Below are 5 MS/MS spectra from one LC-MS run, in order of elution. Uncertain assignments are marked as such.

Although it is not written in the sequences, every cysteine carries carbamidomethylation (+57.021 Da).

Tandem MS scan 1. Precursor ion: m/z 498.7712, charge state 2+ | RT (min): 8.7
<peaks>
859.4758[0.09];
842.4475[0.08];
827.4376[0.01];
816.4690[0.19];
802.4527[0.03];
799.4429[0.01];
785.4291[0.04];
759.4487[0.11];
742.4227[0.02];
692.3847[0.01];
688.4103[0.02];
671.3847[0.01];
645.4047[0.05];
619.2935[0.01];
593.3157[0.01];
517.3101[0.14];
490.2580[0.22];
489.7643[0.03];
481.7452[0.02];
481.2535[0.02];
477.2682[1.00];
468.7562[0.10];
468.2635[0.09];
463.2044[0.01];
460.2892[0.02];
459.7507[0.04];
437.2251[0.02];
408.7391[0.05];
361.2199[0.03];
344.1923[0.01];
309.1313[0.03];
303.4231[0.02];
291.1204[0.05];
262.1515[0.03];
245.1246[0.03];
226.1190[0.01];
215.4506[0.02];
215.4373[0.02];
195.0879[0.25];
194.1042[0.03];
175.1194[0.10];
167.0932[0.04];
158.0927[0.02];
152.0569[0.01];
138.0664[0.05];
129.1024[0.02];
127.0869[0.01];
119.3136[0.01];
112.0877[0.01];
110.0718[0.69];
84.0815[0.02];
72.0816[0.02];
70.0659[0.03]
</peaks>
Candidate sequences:
* HGNK[Carbamyl]GVVSR, high
Mods: carbamylation on K4
Precursor error: +1.8 ppm
Fragment matches:
<peaks>
859.4758[0.09] "y8";
842.4475[0.08] "y8-NH3";
827.4376[0.01] "n/a";
816.4690[0.19] "n/a";
802.4527[0.03] "y7";
799.4429[0.01] "n/a";
785.4291[0.04] "y7-NH3";
759.4487[0.11] "n/a";
742.4227[0.02] "n/a";
692.3847[0.01] "n/a";
688.4103[0.02] "y6";
671.3847[0.01] "y6-NH3";
645.4047[0.05] "n/a";
619.2935[0.01] "b6-NH3";
593.3157[0.01] "n/a";
517.3101[0.14] "y5";
490.2580[0.22] "prec-NH3^2+";
489.7643[0.03] "prec-H2O^2+";
481.7452[0.02] "n/a";
481.2535[0.02] "n/a";
477.2682[1.00] "n/a";
468.7562[0.10] "n/a";
468.2635[0.09] "n/a";
463.2044[0.01] "b4-NH3";
460.2892[0.02] "y4";
459.7507[0.04] "n/a";
437.2251[0.02] "n/a";
408.7391[0.05] "n/a";
361.2199[0.03] "y3";
344.1923[0.01] "y3-NH3";
309.1313[0.03] "b3";
303.4231[0.02] "n/a";
291.1204[0.05] "b3-H2O";
262.1515[0.03] "y2";
245.1246[0.03] "y2-NH3";
226.1190[0.01] "n/a";
215.4506[0.02] "n/a";
215.4373[0.02] "n/a";
195.0879[0.25] "b2";
194.1042[0.03] "n/a";
175.1194[0.10] "y1";
167.0932[0.04] "a2";
158.0927[0.02] "y1-NH3";
152.0569[0.01] "n/a";
138.0664[0.05] "n/a";
129.1024[0.02] "n/a";
127.0869[0.01] "n/a";
119.3136[0.01] "n/a";
112.0877[0.01] "imm. R-NH3";
110.0718[0.69] "imm. H";
84.0815[0.02] "n/a";
72.0816[0.02] "imm. V";
70.0659[0.03] "n/a"
</peaks>

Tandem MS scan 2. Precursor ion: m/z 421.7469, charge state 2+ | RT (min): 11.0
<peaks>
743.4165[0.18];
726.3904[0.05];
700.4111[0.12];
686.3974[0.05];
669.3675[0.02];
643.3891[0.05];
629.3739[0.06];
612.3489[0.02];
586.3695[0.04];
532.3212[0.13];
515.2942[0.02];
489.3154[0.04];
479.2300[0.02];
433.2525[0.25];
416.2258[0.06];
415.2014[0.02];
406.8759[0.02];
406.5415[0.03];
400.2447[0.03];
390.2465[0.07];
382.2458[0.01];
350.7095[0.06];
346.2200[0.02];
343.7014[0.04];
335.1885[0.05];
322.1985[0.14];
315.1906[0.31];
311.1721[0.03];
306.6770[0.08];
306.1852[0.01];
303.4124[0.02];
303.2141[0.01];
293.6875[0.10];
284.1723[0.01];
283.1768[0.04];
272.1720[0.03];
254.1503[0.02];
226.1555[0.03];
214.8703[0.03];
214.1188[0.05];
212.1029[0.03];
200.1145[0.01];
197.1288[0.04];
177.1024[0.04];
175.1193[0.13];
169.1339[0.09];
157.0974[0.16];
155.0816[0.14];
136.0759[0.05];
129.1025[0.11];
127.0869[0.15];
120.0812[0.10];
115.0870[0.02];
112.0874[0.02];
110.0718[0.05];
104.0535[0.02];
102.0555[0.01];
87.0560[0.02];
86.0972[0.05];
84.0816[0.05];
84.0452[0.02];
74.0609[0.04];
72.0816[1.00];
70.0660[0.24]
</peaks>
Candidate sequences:
* VGGPVSK[Carbamyl]R, high
Mods: carbamylation on K7
Precursor error: +2.7 ppm
Fragment matches:
<peaks>
743.4165[0.18] "y7";
726.3904[0.05] "y7-NH3";
700.4111[0.12] "n/a";
686.3974[0.05] "y6";
669.3675[0.02] "y6-NH3";
643.3891[0.05] "n/a";
629.3739[0.06] "y5";
612.3489[0.02] "y5-NH3";
586.3695[0.04] "n/a";
532.3212[0.13] "y4";
515.2942[0.02] "y4-NH3";
489.3154[0.04] "n/a";
479.2300[0.02] "n/a";
433.2525[0.25] "y3";
416.2258[0.06] "y3-NH3";
415.2014[0.02] "n/a";
406.8759[0.02] "n/a";
406.5415[0.03] "n/a";
400.2447[0.03] "n/a";
390.2465[0.07] "n/a";
382.2458[0.01] "n/a";
350.7095[0.06] "n/a";
346.2200[0.02] "y2";
343.7014[0.04] "y6^2+";
335.1885[0.05] "y6-NH3^2+";
322.1985[0.14] "n/a";
315.1906[0.31] "y5^2+";
311.1721[0.03] "b4";
306.6770[0.08] "y5-NH3^2+";
306.1852[0.01] "y5-H2O^2+";
303.4124[0.02] "n/a";
303.2141[0.01] "n/a";
293.6875[0.10] "n/a";
284.1723[0.01] "n/a";
283.1768[0.04] "a4";
272.1720[0.03] "n/a";
254.1503[0.02] "int(GPV)";
226.1555[0.03] "n/a";
214.8703[0.03] "n/a";
214.1188[0.05] "b3";
212.1029[0.03] "int(GGP)";
200.1145[0.01] "n/a";
197.1288[0.04] "int(PV)";
177.1024[0.04] "n/a";
175.1193[0.13] "y1";
169.1339[0.09] "int(PV-CO)";
157.0974[0.16] "b2";
155.0816[0.14] "int(GP)";
136.0759[0.05] "n/a";
129.1025[0.11] "a2";
127.0869[0.15] "int(GP-CO)";
120.0812[0.10] "n/a";
115.0870[0.02] "n/a";
112.0874[0.02] "imm. R-NH3";
110.0718[0.05] "n/a";
104.0535[0.02] "n/a";
102.0555[0.01] "n/a";
87.0560[0.02] "n/a";
86.0972[0.05] "n/a";
84.0816[0.05] "n/a";
84.0452[0.02] "n/a";
74.0609[0.04] "n/a";
72.0816[1.00] "imm. V";
70.0660[0.24] "imm. P"
</peaks>

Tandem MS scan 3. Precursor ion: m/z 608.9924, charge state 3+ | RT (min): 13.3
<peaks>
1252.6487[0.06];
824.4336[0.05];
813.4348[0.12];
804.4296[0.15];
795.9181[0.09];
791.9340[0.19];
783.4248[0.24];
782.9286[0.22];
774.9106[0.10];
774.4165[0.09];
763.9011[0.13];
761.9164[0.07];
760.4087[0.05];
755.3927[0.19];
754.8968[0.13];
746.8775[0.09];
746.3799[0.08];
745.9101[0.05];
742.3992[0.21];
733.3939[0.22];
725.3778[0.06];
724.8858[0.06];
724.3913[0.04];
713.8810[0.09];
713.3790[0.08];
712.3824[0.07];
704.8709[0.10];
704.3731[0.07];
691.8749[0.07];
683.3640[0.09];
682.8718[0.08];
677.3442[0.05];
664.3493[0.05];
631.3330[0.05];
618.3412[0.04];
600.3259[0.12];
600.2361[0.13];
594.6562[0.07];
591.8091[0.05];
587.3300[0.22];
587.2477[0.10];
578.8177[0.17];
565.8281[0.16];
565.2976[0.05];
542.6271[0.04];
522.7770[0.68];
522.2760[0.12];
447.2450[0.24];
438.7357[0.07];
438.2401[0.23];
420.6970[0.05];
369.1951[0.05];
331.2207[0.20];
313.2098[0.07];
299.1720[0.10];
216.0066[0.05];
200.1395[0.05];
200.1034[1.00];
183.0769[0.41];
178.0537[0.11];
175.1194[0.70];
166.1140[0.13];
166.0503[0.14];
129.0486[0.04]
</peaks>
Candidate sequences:
* AQVTFVK[Carbamyl]DRPGHDRR, low
Fragment matches:
<peaks>
1252.6487[0.06] "n/a";
824.4336[0.05] "n/a";
813.4348[0.12] "y13^2+";
804.4296[0.15] "y13-H2O^2+";
795.9181[0.09] "n/a";
791.9340[0.19] "n/a";
783.4248[0.24] "n/a";
782.9286[0.22] "n/a";
774.9106[0.10] "n/a";
774.4165[0.09] "n/a";
763.9011[0.13] "y12^2+";
761.9164[0.07] "n/a";
760.4087[0.05] "n/a";
755.3927[0.19] "y12-NH3^2+";
754.8968[0.13] "y12-H2O^2+";
746.8775[0.09] "n/a";
746.3799[0.08] "n/a";
745.9101[0.05] "n/a";
742.3992[0.21] "n/a";
733.3939[0.22] "n/a";
725.3778[0.06] "n/a";
724.8858[0.06] "n/a";
724.3913[0.04] "n/a";
713.8810[0.09] "y11^2+ isotope";
713.3790[0.08] "y11^2+";
712.3824[0.07] "n/a";
704.8709[0.10] "y11-NH3^2+";
704.3731[0.07] "y11-H2O^2+";
691.8749[0.07] "n/a";
683.3640[0.09] "n/a";
682.8718[0.08] "n/a";
677.3442[0.05] "n/a";
664.3493[0.05] "n/a";
631.3330[0.05] "y10-NH3^2+";
618.3412[0.04] "n/a";
600.3259[0.12] "n/a";
600.2361[0.13] "n/a";
594.6562[0.07] "n/a";
591.8091[0.05] "n/a";
587.3300[0.22] "n/a";
587.2477[0.10] "n/a";
578.8177[0.17] "n/a";
565.8281[0.16] "n/a";
565.2976[0.05] "y4-H2O";
542.6271[0.04] "y13^3+";
522.7770[0.68] "n/a";
522.2760[0.12] "n/a";
447.2450[0.24] "y7^2+";
438.7357[0.07] "y7-NH3^2+";
438.2401[0.23] "y7-H2O^2+";
420.6970[0.05] "n/a";
369.1951[0.05] "y6^2+";
331.2207[0.20] "y2";
313.2098[0.07] "y2-H2O";
299.1720[0.10] "b3";
216.0066[0.05] "n/a";
200.1395[0.05] "n/a";
200.1034[1.00] "b2";
183.0769[0.41] "b2-NH3";
178.0537[0.11] "n/a";
175.1194[0.70] "y1";
166.1140[0.13] "y2^2+";
166.0503[0.14] "n/a";
129.0486[0.04] "n/a"
</peaks>

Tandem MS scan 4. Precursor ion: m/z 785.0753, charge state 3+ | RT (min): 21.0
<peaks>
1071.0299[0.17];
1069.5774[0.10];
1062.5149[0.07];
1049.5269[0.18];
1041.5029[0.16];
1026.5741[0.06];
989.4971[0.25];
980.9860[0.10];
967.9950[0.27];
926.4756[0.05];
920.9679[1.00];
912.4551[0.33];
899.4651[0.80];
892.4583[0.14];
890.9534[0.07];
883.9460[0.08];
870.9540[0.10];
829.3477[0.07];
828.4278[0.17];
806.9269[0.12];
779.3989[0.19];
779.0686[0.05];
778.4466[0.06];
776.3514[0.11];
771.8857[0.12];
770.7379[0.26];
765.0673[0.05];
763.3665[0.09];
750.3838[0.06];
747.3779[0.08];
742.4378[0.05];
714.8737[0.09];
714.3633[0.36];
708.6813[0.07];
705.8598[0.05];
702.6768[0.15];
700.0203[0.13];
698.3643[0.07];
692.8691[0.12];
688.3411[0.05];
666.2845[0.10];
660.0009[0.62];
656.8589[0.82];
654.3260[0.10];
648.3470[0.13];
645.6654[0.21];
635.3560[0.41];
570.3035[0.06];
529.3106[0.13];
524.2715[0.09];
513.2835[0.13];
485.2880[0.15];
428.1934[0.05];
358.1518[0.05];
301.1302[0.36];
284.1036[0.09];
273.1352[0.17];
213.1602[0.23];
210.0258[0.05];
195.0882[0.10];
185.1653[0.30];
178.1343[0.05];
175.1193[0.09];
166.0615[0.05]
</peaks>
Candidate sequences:
* LVYHGQLDDSRPGNTK[Carbamyl]PVTGR, low
Fragment matches:
<peaks>
1071.0299[0.17] "y19^2+";
1069.5774[0.10] "y10";
1062.5149[0.07] "y19-NH3^2+";
1049.5269[0.18] "n/a";
1041.5029[0.16] "b9";
1026.5741[0.06] "n/a";
989.4971[0.25] "y18^2+";
980.9860[0.10] "y18-NH3^2+";
967.9950[0.27] "n/a";
926.4756[0.05] "b8";
920.9679[1.00] "y17^2+";
912.4551[0.33] "y17-NH3^2+";
899.4651[0.80] "n/a";
892.4583[0.14] "y16^2+";
890.9534[0.07] "n/a";
883.9460[0.08] "y16-NH3^2+";
870.9540[0.10] "n/a";
829.3477[0.07] "n/a";
828.4278[0.17] "y15^2+";
806.9269[0.12] "n/a";
779.3989[0.19] "prec-NH3^3+";
779.0686[0.05] "prec-H2O^3+";
778.4466[0.06] "n/a";
776.3514[0.11] "n/a";
771.8857[0.12] "y14^2+";
770.7379[0.26] "n/a";
765.0673[0.05] "n/a";
763.3665[0.09] "y14-NH3^2+";
750.3838[0.06] "n/a";
747.3779[0.08] "y20^3+";
742.4378[0.05] "n/a";
714.8737[0.09] "n/a";
714.3633[0.36] "n/a";
708.6813[0.07] "n/a";
705.8598[0.05] "y13-NH3^2+";
702.6768[0.15] "n/a";
700.0203[0.13] "n/a";
698.3643[0.07] "b6";
692.8691[0.12] "n/a";
688.3411[0.05] "n/a";
666.2845[0.10] "n/a";
660.0009[0.62] "y18^3+";
656.8589[0.82] "y12^2+";
654.3260[0.10] "n/a";
648.3470[0.13] "y12-NH3^2+";
645.6654[0.21] "n/a";
635.3560[0.41] "n/a";
570.3035[0.06] "b5";
529.3106[0.13] "y5";
524.2715[0.09] "n/a";
513.2835[0.13] "b4";
485.2880[0.15] "a4";
428.1934[0.05] "n/a";
358.1518[0.05] "int(YHG)";
301.1302[0.36] "int(YH)";
284.1036[0.09] "n/a";
273.1352[0.17] "int(YH-CO)";
213.1602[0.23] "b2";
210.0258[0.05] "n/a";
195.0882[0.10] "int(HG)";
185.1653[0.30] "a2";
178.1343[0.05] "n/a";
175.1193[0.09] "y1";
166.0615[0.05] "n/a"
</peaks>

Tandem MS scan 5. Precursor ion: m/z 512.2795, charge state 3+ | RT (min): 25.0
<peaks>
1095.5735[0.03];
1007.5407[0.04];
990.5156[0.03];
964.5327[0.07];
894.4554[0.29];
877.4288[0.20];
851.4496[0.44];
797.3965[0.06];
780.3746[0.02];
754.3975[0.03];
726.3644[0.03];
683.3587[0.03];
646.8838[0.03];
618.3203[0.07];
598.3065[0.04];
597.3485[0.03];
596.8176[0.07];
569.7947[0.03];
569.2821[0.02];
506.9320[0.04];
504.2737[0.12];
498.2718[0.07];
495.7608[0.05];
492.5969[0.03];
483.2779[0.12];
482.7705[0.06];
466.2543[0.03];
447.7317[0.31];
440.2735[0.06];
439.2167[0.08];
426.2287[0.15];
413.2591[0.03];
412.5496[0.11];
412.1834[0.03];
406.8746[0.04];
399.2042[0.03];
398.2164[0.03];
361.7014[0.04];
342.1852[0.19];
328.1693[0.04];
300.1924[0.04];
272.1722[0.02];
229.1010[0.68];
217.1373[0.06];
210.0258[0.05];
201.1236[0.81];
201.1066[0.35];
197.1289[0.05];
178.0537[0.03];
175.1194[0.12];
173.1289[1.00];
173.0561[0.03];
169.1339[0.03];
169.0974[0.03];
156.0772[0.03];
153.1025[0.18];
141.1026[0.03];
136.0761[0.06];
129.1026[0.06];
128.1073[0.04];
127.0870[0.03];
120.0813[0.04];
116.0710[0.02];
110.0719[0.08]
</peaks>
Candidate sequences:
* TVVPMLPAQDHK[Carbamyl]R, high
Mods: carbamylation on K12
Precursor error: +5.3 ppm
Fragment matches:
<peaks>
1095.5735[0.03] "n/a";
1007.5407[0.04] "y8";
990.5156[0.03] "y8-NH3";
964.5327[0.07] "n/a";
894.4554[0.29] "y7";
877.4288[0.20] "y7-NH3";
851.4496[0.44] "n/a";
797.3965[0.06] "y6";
780.3746[0.02] "y6-NH3";
754.3975[0.03] "n/a";
726.3644[0.03] "y5";
683.3587[0.03] "n/a";
646.8838[0.03] "n/a";
618.3203[0.07] "y10^2+";
598.3065[0.04] "y4";
597.3485[0.03] "n/a";
596.8176[0.07] "n/a";
569.7947[0.03] "y9^2+";
569.2821[0.02] "n/a";
506.9320[0.04] "n/a";
504.2737[0.12] "y8^2+";
498.2718[0.07] "n/a";
495.7608[0.05] "y8-NH3^2+";
492.5969[0.03] "n/a";
483.2779[0.12] "y3";
482.7705[0.06] "n/a";
466.2543[0.03] "y3-NH3";
447.7317[0.31] "y7^2+";
440.2735[0.06] "n/a";
439.2167[0.08] "y7-NH3^2+";
426.2287[0.15] "n/a";
413.2591[0.03] "n/a";
412.5496[0.11] "y10^3+";
412.1834[0.03] "int(PAQD)";
406.8746[0.04] "n/a";
399.2042[0.03] "y6^2+";
398.2164[0.03] "n/a";
361.7014[0.04] "n/a";
342.1852[0.19] "int(PML)";
328.1693[0.04] "int(VPM)";
300.1924[0.04] "b3";
272.1722[0.02] "n/a";
229.1010[0.68] "int(PM)";
217.1373[0.06] "n/a";
210.0258[0.05] "n/a";
201.1236[0.81] "b2";
201.1066[0.35] "int(PM-CO)";
197.1289[0.05] "int(VP)";
178.0537[0.03] "n/a";
175.1194[0.12] "y1";
173.1289[1.00] "a2";
173.0561[0.03] "n/a";
169.1339[0.03] "int(VP-CO)";
169.0974[0.03] "int(PA)";
156.0772[0.03] "n/a";
153.1025[0.18] "n/a";
141.1026[0.03] "int(PA-CO)";
136.0761[0.06] "n/a";
129.1026[0.06] "n/a";
128.1073[0.04] "n/a";
127.0870[0.03] "n/a";
120.0813[0.04] "n/a";
116.0710[0.02] "n/a";
110.0719[0.08] "imm. H"
</peaks>

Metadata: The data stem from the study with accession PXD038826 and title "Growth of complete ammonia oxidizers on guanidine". Sample species: Candidatus Nitrospira inopinata. enzyme=trypsin. Setup: Q Exactive HF, HCD.